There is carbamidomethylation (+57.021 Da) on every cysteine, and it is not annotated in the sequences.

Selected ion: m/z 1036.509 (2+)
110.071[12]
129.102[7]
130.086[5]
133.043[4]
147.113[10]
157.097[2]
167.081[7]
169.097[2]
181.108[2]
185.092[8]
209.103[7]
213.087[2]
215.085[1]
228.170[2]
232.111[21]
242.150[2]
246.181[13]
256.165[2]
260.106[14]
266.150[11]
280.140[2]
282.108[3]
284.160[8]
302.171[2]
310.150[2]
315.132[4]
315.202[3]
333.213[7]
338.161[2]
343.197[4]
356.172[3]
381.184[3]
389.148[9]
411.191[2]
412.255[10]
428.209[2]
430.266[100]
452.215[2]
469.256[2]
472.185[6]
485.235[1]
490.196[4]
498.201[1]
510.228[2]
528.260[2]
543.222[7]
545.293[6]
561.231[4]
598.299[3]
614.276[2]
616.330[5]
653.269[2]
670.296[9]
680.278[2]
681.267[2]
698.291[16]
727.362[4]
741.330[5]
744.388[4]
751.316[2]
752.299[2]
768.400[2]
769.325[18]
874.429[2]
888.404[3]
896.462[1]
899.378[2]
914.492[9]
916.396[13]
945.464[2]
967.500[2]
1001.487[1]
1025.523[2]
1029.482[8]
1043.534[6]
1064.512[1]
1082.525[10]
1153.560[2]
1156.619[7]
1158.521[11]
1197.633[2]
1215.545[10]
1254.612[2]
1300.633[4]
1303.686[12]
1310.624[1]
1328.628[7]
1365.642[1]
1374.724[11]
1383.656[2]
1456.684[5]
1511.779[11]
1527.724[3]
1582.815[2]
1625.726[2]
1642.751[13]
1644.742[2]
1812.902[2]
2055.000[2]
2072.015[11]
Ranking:
- CVETAHAFLEGLQADPSVK (0.99)
Calculated mass: 2071.0044 Da; Explained intensity: 87%; Neutral mass: 2071.003 Da; Stretches of unproven order: C1-V2
Peak labels: [(430.266, "y4"), (232.111, "a2"), (769.325, "b7"), (698.291, "b6"), (260.106, "b2"), (916.396, "b8"), (246.181, "y2"), (1642.751, "b15"), (110.071, "imm(H)"), (1303.686, "y12"), (266.150, "internal PSV-H2O"), (1374.724, "y13"), (1158.521, "b10"), (1511.779, "y14"), (2072.015, "prec"), (1215.545, "b11"), (412.255, "y4-H2O"), (147.113, "y1"), (670.296, "a6"), (914.492, "y9"), (389.148, "b3"), (1029.482, "b9"), (185.092, "internal PS"), (284.160, "internal PSV"), (167.081, "internal PS-H2O"), (1328.628, "b12"), (129.102, "y1-H2O"), (333.213, "y3"), (209.103, "internal AH"), (1156.619, "y11"), (543.222, "b5-H2O"), (1043.534, "y10"), (472.185, "b4-H2O"), (545.293, "y5"), (741.330, "a7"), (1456.684, "b13"), (130.086, "y1-NH3"), (616.330, "y6"), (1300.633, "a12"), (133.043, "a1"), (727.362, "y7-NH3"), (490.196, "b4"), (744.388, "y7"), (315.132, "internal QAD"), (561.231, "b5"), (1527.724, "b14"), (315.202, "y3-H2O"), (888.404, "a8"), (356.172, "internal HAF"), (181.108, "internal AH-CO"), (157.097, "internal PS-CO"), (1582.815, "y15"), (280.140, "internal AHA"), (310.150, "internal TAH"), (228.170, "y2-H2O"), (1025.523, "y10-H2O"), (1812.902, "y17"), (1625.726, "b15-NH3"), (213.087, "internal DP"), (469.256, "internal HAFL"), (242.150, "internal LQ"), (751.316, "b7-H2O"), (680.278, "b6-H2O"), (528.260, "y5-NH3"), (1001.487, "a9"), (1310.624, "b12-H2O")]

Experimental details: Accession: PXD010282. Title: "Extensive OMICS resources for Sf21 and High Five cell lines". The study covers Spodoptera frugiperda and Trichoplusia ni. The digestion used trypsin. Charge deconvolution was applied to those fragments whose charge was readable.